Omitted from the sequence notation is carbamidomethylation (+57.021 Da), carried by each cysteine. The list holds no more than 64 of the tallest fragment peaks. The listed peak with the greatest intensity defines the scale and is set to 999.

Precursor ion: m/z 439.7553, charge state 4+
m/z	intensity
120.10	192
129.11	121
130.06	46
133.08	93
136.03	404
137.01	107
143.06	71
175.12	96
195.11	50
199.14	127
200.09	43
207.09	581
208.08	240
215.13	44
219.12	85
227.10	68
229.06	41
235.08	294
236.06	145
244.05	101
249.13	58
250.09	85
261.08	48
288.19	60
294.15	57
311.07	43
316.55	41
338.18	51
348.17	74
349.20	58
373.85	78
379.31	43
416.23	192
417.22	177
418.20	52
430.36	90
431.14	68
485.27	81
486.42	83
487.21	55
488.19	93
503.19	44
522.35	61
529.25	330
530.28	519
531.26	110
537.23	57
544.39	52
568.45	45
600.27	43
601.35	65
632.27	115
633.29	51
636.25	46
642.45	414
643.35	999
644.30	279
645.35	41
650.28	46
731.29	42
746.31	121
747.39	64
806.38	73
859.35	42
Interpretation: LKEDNLALLSDLKQR (probable)
Modifications: none | Monoisotopic mass: 1754.9890 Da | Cleavages seen: 6 of 14 | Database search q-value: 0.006 | Taxon: Exaiptasia diaphana | Residues the ladder does not order: L1-D4, L6-L8, S10-D11, L12-Q14
Peak identities:
  175.12 y1
  544.39 y4
  746.31 y6
  859.35 y7
  430.36 y7++
  486.42 b4
  600.27 b5
  642.45 y5-NH3
  747.39 y6 isotope

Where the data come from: Sample from Exaiptasia diaphana. The sample: material: host tissue fraction (symbionts removed). The protease used was trypsin. The fragmentation method was HCD, and the measurements were made on Orbitrap Fusion Lumos. Fragment masses are of low resolution, good to about 0.5 m/z.